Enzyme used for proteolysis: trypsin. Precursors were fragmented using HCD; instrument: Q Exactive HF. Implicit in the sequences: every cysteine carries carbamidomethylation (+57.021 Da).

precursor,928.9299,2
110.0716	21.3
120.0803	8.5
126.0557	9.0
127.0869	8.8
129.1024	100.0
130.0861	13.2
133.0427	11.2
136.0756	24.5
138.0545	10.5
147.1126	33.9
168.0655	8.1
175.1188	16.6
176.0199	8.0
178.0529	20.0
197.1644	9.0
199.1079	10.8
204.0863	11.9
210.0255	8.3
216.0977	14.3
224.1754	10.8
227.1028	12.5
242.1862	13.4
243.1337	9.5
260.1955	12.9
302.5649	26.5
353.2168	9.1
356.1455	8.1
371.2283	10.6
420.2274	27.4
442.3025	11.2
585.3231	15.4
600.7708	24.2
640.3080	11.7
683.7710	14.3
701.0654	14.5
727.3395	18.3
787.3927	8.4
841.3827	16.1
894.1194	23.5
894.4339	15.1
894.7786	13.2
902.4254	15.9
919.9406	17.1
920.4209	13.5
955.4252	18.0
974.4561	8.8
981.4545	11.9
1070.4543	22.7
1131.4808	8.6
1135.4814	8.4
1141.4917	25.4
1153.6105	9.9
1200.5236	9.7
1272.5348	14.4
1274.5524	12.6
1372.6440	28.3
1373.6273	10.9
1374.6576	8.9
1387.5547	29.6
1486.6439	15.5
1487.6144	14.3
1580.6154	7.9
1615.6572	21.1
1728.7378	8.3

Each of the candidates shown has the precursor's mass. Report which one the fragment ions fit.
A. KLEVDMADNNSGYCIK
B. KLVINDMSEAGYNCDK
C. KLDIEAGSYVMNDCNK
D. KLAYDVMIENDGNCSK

KLEVDMADNNSGYCIK (A). Number of matched b and y ions: 20 for A, 4 for B, 5 for C and 4 for D.

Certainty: 99%
Peak labels:
  129.1024 y1-H2O+
  130.0861 y1-NH3+
  133.0427 imm C(cam)
  136.0756 imm Y
  147.1126 y1+
  224.1754 b2-H2O+
  242.1862 b2+
  243.1337 internal LE
  260.1955 y2+
  353.2168 b3-H2O+
  371.2283 b3+
  420.2274 y3+
  585.3231 b5+
  600.7708 b11-NH3++
  640.3080 y5+
  727.3395 y6+
  787.3927 b7+
  841.3827 y7+
  902.4254 b8+
  920.4209 parent-NH3++
  955.4252 y8+
  1070.4543 y9+
  1141.4917 y10+
  1200.5236 b11-NH3+
  1272.5348 y11+
  1274.5524 b12+
  1387.5547 y12+
  1486.6439 y13+
  1580.6154 b14-NH3+
  1615.6572 y14+
  1728.7378 y15+